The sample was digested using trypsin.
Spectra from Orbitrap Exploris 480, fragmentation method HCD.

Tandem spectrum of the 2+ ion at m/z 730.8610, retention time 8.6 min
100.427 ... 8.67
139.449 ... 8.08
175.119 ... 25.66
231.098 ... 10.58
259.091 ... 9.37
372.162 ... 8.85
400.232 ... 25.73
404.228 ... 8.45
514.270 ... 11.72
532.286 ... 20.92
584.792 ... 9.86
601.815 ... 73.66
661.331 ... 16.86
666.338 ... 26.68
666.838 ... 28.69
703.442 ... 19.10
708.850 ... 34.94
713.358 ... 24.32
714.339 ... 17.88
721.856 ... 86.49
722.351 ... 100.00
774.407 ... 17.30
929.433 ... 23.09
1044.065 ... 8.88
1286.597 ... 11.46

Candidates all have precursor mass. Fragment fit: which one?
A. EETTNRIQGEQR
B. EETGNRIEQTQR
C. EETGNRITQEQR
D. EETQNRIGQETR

B; EETGNRIEQTQR. In terms of matched b and y ions, the counts are 5 for A, 10 for B, 7 for C and 5 for D.

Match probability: 0.99
Peaks accounted for: 175.119 y1, 404.228 y3, 532.286 y4, 661.331 y5, 774.407 y6, 601.815 y10++, 666.338 y11++, 259.091 b2, 929.433 b8, 1286.597 b11, 514.270 y4-H2O, 231.098 a2, 721.856 precursor-H2O++, 722.351 precursor-NH3++, 666.838 y11++ isotope